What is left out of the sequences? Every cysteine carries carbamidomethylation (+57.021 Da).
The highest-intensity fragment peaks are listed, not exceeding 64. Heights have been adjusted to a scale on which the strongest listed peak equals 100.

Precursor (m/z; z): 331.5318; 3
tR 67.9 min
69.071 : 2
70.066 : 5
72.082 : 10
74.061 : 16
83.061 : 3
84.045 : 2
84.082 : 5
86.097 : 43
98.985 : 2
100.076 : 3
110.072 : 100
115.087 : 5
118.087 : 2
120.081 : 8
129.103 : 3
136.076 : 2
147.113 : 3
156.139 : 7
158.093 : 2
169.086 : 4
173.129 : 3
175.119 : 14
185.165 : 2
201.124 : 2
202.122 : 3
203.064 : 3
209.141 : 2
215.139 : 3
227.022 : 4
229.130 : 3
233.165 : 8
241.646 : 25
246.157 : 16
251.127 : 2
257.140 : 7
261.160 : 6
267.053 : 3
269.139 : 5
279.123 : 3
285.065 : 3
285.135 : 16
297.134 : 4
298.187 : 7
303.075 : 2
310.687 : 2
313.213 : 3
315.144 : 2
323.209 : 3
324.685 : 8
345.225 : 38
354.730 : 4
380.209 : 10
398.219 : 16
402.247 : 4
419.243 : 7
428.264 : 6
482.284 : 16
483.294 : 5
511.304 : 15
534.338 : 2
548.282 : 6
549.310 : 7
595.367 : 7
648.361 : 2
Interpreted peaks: 175.12 [y1 +R] | 246.16 [y2 +A] | 345.23 [y3 +V] | 482.28 [y4 +H] | 241.65 [y4++] | 595.37 [y5 +I] | 298.19 [y5++] | 354.73 [y6++ +L] | 428.26 [y7++ +F] | 285.14 [b2 +HF] | 398.22 [b3 +L] | 511.30 [b4 +I] | 648.36 [b5 +H] | 324.69 [b5++] | 158.09 [y1-NH3] | 229.13 [y2-NH3] | 380.21 [b3-H2O] | 257.14 [a2] | 233.17 [int(FL-CO)] | 261.16 [int(FL)] | 72.08 [imm. V] | 86.10 [imm. L/I] | 110.07 [imm. H] | 120.08 [imm. F]
Candidate: HFLIHVAR [99%]
Formula: C47H73N15O9
Monoisotopic mass: 991.5716 Da
Bonds covered: 7 of 7
From protein: Nuclear GTP-binding protein NUG1 (NUG1, P40010)
Protein positions: 413-420
Species: Saccharomyces cerevisiae
Residues the ladder does not order: none

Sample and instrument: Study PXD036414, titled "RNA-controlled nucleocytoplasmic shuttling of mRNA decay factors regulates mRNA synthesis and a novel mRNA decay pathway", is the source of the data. Sample species: Saccharomyces cerevisiae. Experimental condition: treatment: anti-FLAG pull-down (bait Xrn1-FLAG); extract: SDS-PAGE in-gel tryptic digest. Digestion was done with trypsin. Instrument: Q Exactive; fragmentation: HCD.